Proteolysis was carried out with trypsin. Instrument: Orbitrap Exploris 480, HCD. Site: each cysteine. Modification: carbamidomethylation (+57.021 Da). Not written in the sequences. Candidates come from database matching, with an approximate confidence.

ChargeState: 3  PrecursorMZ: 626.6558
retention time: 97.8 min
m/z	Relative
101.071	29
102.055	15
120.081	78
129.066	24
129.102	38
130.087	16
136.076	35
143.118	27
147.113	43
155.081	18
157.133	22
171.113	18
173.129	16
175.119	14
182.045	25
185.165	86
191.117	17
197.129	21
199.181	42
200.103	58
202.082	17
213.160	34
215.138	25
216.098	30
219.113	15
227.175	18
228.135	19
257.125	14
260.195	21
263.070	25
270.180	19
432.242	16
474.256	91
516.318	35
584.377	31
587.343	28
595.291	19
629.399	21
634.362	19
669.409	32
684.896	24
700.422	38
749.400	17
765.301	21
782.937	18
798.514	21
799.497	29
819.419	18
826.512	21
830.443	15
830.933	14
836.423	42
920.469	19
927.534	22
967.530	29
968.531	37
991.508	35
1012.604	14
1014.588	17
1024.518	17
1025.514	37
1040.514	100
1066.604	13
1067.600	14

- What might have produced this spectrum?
    NSDLGDYVSQVLIPTEK, probability 99%

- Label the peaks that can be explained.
  Q immonium at 101.071; E immonium at 102.055; y1-H2O at 129.102; y1-NH3 at 130.087; Y immonium at 136.076; y1 at 147.113; b2 at 202.082; y4 at 474.256; y5 at 587.343; y6 at 700.422; b7 at 765.301; y7 at 799.497; y15-NH3^2 at 830.443; y8 at 927.534; y9 at 1014.588

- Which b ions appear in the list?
  b2 and b7.